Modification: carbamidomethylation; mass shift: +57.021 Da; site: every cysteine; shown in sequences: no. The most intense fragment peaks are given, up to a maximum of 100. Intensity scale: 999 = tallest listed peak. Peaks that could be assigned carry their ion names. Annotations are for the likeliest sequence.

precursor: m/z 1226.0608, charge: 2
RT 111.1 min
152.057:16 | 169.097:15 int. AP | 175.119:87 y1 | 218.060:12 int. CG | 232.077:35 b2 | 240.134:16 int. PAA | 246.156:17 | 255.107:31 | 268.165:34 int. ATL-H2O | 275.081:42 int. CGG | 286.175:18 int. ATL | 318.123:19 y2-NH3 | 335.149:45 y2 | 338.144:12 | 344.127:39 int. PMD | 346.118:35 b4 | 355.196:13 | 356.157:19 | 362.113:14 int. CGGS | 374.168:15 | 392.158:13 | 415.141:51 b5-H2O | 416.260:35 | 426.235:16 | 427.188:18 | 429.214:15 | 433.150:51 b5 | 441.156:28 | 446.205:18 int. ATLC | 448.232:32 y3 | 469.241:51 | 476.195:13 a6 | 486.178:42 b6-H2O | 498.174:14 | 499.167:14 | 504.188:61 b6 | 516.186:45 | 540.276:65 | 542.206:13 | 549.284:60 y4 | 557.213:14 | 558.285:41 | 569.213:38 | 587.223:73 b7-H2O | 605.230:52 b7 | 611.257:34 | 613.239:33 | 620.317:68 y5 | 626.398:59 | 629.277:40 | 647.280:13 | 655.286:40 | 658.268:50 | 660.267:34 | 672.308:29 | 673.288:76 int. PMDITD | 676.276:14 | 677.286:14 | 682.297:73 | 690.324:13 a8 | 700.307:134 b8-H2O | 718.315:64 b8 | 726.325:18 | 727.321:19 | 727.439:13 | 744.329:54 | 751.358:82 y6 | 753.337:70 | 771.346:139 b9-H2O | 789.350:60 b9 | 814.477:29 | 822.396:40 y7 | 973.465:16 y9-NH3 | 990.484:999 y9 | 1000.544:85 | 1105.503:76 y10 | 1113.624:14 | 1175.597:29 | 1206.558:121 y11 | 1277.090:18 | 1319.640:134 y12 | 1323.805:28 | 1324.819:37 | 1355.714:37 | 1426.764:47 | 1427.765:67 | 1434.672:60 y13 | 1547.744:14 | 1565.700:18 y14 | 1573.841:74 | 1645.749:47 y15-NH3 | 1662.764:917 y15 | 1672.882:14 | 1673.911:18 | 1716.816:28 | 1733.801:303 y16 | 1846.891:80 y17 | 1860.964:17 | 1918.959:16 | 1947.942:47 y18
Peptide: ACGGSATLAPMDITDPAAMATLCR
Estimated probability: 99%
Precursor mass error: +0.3 ppm
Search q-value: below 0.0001
Measured neutral mass: 2450.107 Da
Order not fixed by the main ion series: A1-C2, P16-A17

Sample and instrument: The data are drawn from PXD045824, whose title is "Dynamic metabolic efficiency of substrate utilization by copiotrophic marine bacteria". Species in the dataset: Alteromonas macleodii and Ruegeria pomeroyi DSS-3. Conditions of this sample: strain: DSS-3; material: cells; medium: glucose + acetate. Cleavage enzyme: trypsin. The instrument was Orbitrap Fusion.